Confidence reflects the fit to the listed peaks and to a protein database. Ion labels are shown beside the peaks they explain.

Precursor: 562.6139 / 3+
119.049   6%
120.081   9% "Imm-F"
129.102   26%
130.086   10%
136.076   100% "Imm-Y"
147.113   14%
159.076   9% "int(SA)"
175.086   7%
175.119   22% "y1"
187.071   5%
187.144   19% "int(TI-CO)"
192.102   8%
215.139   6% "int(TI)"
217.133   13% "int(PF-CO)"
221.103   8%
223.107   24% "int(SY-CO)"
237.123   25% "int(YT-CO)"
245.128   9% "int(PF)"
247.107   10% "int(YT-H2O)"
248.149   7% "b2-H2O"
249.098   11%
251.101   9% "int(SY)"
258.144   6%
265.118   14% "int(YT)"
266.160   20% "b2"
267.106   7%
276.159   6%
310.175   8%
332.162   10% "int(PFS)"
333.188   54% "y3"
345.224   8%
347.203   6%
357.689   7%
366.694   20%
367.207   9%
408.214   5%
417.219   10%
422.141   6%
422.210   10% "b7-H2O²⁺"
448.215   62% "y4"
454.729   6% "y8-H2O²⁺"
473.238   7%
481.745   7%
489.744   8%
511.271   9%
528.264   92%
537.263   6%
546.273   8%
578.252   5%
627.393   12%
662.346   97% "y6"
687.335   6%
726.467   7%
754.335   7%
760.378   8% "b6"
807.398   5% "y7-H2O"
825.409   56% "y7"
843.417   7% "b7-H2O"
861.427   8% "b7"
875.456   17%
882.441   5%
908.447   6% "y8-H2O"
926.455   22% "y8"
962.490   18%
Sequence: HKPFSYTYTIDSAR [almost certain, 99%]
Theoretical neutral mass: 1684.8209 Da
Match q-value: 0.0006
Source protein: Larval serum protein 1 alpha chain (Lsp1alpha, P11995)
Organism: Drosophila melanogaster
Residues whose order the peaks leave open: H1-K2, P3-Y6, T9-I10, S12-A13

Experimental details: Organism of origin: Drosophila melanogaster. Digest: trypsin. Mass spectrometer Q Exactive, fragmentation HCD.